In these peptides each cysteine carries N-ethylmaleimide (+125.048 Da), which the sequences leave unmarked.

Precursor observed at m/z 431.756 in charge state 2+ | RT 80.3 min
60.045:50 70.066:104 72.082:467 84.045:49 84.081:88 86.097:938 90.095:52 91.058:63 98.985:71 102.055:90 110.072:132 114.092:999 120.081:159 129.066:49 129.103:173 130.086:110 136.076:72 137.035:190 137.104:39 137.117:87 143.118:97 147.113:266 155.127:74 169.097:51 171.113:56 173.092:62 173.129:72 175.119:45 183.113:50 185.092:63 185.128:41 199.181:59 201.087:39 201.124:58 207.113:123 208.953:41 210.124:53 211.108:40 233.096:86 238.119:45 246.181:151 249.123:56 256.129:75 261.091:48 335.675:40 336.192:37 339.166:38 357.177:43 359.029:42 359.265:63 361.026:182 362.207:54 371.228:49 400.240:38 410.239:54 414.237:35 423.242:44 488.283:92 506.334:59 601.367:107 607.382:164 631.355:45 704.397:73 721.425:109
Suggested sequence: [Acetyl]-VNTFIVK
Certainty: 90%
Runners-up: nothing close
Chemical formula: C41H67N9O11
Share of listed intensity explained: 59%
Backbone bonds with an ion: 6 of 6
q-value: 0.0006
Protein match: Eukaryotic translation initiation factor 5 (eIF5, Q9VXK6)
Residues whose order the peaks leave open: none
Assignments: 114.092 -> a1; 86.097 -> imm(L/I); 72.082 -> imm(V); 147.113 -> y1; 129.103 -> y1-18; 607.382 -> y5; 120.081 -> imm(F); 246.181 -> y2; 130.086 -> y1-17; 721.425 -> y6; 84.081 -> imm(K-17); 256.129 -> b2; 704.397 -> y6-17; 359.265 -> y3; 506.334 -> y4; 249.123 -> internal TF; 362.207 -> internal TFI; 238.119 -> b2-18; 423.242 -> precursor-17^2; 357.177 -> b3; 339.166 -> b3-18

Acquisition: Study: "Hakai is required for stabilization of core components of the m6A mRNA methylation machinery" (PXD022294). Organism(s): Drosophila melanogaster. Digestion: trypsin. The measurements used Q Exactive Plus as the mass spectrometer and HCD for fragmentation.